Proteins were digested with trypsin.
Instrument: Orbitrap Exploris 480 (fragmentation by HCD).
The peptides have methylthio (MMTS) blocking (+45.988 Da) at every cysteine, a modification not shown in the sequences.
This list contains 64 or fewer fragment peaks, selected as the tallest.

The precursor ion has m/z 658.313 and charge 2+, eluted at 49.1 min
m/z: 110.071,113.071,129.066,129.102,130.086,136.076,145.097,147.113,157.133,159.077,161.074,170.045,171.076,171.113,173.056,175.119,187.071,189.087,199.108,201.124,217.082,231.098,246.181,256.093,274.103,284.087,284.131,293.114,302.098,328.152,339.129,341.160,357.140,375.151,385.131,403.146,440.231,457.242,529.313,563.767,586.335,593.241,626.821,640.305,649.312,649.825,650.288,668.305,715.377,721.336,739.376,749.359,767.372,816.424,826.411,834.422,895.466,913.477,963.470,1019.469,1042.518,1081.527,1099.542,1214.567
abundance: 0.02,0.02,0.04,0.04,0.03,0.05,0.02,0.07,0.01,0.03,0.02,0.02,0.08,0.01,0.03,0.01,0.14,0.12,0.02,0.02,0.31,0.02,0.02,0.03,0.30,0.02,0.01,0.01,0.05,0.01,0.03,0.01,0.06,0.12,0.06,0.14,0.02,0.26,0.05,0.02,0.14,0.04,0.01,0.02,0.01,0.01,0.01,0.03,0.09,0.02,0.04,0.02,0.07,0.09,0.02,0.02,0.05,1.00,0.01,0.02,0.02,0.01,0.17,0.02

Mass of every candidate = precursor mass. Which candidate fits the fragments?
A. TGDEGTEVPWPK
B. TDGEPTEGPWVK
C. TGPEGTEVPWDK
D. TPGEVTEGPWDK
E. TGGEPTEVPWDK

B

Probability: 0.99
Marked peaks: 129.10 y1-H2O; 130.09 y1-NH3; 147.11 y1; 159.08 int GE-CO; 171.11 int PT-CO; 173.06 int DG; 187.07 int GE; 189.09 a2; 199.11 int PT; 217.08 b2; 231.10 int TE; 246.18 y2; 256.09 b3-H2O; 274.10 b3; 284.09 int DGE-H2O; 302.10 int DGE; 328.15 int EPT; 341.16 int GPW; 375.15 a4; 385.13 b4-H2O; 403.15 b4; 440.23 int GPWV; 457.24 y8²⁺; 529.31 y4; 586.34 y5; 649.31 parent-H2O²⁺; 668.31 int PTEGPW; 715.38 y6; 816.42 y7; 895.47 y8-H2O; 913.48 y8; 1042.52 y9; 1081.53 y10-H2O; 1099.54 y10; 1214.57 y11